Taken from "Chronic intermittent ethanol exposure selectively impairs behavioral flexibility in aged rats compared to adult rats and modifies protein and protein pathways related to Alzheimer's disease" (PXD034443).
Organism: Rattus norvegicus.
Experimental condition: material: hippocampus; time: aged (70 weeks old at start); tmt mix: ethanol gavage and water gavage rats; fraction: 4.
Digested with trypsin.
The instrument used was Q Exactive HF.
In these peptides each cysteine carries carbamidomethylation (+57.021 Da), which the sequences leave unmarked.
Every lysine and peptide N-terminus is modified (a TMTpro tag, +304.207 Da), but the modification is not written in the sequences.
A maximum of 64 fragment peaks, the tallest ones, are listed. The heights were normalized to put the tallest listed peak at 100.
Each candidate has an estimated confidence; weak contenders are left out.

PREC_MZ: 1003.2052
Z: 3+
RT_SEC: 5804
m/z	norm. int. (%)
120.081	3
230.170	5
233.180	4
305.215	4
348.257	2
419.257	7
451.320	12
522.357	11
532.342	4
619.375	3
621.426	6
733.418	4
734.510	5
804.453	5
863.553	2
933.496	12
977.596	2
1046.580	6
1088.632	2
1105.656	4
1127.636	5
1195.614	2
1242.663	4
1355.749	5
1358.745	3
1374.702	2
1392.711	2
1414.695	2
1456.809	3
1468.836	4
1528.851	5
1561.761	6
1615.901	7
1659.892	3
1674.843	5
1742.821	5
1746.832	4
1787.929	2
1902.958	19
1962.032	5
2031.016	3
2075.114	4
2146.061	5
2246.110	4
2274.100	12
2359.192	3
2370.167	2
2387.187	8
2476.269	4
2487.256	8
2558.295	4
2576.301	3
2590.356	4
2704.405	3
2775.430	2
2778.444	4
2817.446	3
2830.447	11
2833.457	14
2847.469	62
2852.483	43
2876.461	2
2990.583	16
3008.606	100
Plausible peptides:
- NLSNAEICSVFLLDQNELVAK and a sodium ion in place of a proton (+21.982 Da), position not fixed by the fragments, probability 0.90
From protein: cGMP-dependent 3',5'-cyclic phosphodiesterase (Pde2a, Q01062)
Fragment ions: 120.081 = F immonium | 305.215 = cleaved tag | 419.257 = b1 | 451.320 = y1 | 522.357 = y2 | 532.342 = b2 | 619.375 = b3 | 621.426 = y3 | 733.418 = b4 | 734.510 = y4 | 804.453 = b5 | 863.553 = y5 | 933.496 = b6 | 977.596 = y6 | 1046.580 = b7 | 1088.632 = y7-NH3 | 1105.656 = y7 | 1242.663 = y8 | 1355.749 = y9 | 1374.702 = b10-H2O | 1392.711 = b10 | 1468.836 = y10 | 1615.901 = y11 | 1902.958 = b14 | 1962.032 = y14 | 2031.016 = b15 | 2075.114 = y15 | 2246.110 = a17 | 2274.100 = b17 | 2359.192 = a18 | 2370.167 = b18-NH3 | 2387.187 = b18 | 2476.269 = y19